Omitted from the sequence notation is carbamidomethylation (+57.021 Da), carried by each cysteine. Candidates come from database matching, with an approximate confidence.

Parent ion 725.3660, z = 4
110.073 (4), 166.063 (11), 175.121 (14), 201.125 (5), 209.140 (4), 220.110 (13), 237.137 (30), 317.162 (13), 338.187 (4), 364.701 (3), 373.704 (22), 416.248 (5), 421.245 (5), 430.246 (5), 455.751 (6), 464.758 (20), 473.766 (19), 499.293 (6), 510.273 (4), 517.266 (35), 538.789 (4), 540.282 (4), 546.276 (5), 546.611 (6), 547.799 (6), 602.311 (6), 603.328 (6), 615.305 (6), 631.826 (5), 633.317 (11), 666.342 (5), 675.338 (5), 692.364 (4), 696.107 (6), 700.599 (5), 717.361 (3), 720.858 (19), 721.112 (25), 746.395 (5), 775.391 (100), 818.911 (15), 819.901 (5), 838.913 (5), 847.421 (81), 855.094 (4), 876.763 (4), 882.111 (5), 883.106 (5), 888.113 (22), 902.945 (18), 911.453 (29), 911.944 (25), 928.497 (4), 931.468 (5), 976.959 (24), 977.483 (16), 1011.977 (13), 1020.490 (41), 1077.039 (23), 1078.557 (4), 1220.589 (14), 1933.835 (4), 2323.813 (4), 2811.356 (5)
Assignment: VHTGTHLLSMQGSPGGHNRPGTLMAADR
Certainty: 90%
Other contenders: none
Chemical formula: C120H196N42O38S2
Calculated monoisotopic mass: 2897.4137 Da
Error: +7.3 ppm
Share of listed intensity explained: 75%
Protein match: G protein pathway suppressor 2 (GPS2, Q13227)
Protein's organism: Homo sapiens
Residues the ladder does not order: G4-H6, P14-R19, P20-D27
Fragment annotation:
110.073 4 immonium H
166.063 11 n/a
175.121 14 y1+
201.125 5 internal LS
209.140 4 a2+
220.110 13 n/a
237.137 30 b2+
317.162 13 b6++
338.187 4 b3+
364.701 3 b7-H2O++
373.704 22 b7++
416.248 5 n/a
421.245 5 b8-H2O++
430.246 5 b8++
455.751 6 n/a
464.758 20 b9-H2O++
473.766 19 b9++
499.293 6 n/a
510.273 4 n/a
517.266 35 y15+++
538.789 4 n/a
540.282 4 n/a
546.276 5 y16+++
546.611 6 y16+++ M+1
547.799 6 n/a
602.311 6 n/a
603.328 6 n/a
615.305 6 b6-H2O+
631.826 5 b12++
633.317 11 b6+
666.342 5 b13-H2O++
675.338 5 b13++
692.364 4 n/a
696.107 6 n/a
700.599 5 y27++++
717.361 3 n/a
720.858 19 p-H2O++++
721.112 25 p-NH3++++
746.395 5 b7+
775.391 100 y15++
818.911 15 y16++
819.901 5 n/a
838.913 5 y17-NH3++
847.421 81 y17++
855.094 4 n/a
876.763 4 n/a
882.111 5 n/a
883.106 5 n/a
888.113 22 y26+++
902.945 18 y18-NH3++
911.453 29 y18++
911.944 25 n/a
928.497 4 n/a
931.468 5 y9+
976.959 24 n/a
977.483 16 n/a
1011.977 13 y20-NH3++
1020.490 41 y20++
1077.039 23 y21++
1078.557 4 n/a
1220.589 14 n/a
1933.835 4 n/a
2323.813 4 n/a
2811.356 5 n/a

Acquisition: The sample was sourced from Homo sapiens. Fragmentation mode: HCD.